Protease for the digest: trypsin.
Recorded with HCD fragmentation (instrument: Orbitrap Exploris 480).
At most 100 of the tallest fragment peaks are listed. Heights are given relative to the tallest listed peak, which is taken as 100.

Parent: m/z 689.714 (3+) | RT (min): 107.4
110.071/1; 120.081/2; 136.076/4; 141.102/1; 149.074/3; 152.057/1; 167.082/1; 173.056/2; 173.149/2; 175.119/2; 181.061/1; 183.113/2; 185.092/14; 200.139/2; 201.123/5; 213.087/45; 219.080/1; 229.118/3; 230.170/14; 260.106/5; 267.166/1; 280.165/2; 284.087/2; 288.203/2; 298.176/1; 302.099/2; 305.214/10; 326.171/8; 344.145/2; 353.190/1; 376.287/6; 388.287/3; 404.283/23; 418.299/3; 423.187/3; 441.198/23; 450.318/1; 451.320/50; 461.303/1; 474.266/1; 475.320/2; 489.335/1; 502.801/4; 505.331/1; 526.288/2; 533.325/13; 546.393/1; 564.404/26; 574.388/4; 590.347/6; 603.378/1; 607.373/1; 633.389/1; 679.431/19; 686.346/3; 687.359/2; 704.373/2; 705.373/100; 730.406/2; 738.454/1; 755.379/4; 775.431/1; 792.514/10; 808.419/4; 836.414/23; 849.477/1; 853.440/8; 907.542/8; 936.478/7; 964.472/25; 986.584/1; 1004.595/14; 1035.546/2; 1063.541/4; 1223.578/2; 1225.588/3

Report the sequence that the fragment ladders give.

The precursor, m/z 689.714 with charge state 3+, has neutral mass 2066.120 Da.

The y series goes from the C-terminus, and its starting value is water plus a proton (19.018):
y1 451.320: +432.302 = K(+304.21)
y2 564.404: +113.084 = L/I
y3 679.431: +115.027 = D
y4 792.514: +113.083 = L/I
y5 907.542: +115.028 = D
y6 1004.595: +97.053 = P
Interval from the last y ion to the full peptide (MH+): 1062.53 = a gap of unknown composition

For the b series, read from the N-terminus and start from a proton (1.007):
b1 404.283: +403.276 = V with the terminal +304.21
b2 533.325: +129.042 = E
b3 590.347: +57.022 = G
b4 705.373: +115.026 = D
b5 836.414: +131.041 = M
b6 964.472: +128.058 = Q
b7 1063.541: +99.069 = V

Assigned peptide [TMTpro]-VEGDMQVPDLDIK[TMTpro], theoretical mass 2066.121 Da. These steps cannot tell L from I.

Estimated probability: 0.99
Interpreted peaks:
451.320,y1
564.404,y2
679.431,y3
792.514,y4
907.542,y5
1004.595,y6
502.801,y6(2+)
404.283,b1
533.325,b2
590.347,b3
705.373,b4
836.414,b5
964.472,b6
1063.541,b7
546.393,y2-18
986.584,y6-18
687.359,b4-18
376.287,a1
505.331,a2
808.419,a5
936.478,a6
1035.546,a7
173.056,internal GD
185.092,internal PD-28
201.123,internal DL-28
213.087,internal PD
229.118,internal DL
260.106,internal MQ
284.087,internal EGD-18
302.099,internal EGD
326.171,internal PDL
344.145,internal DLD
441.198,internal PDLD
305.214,intact tag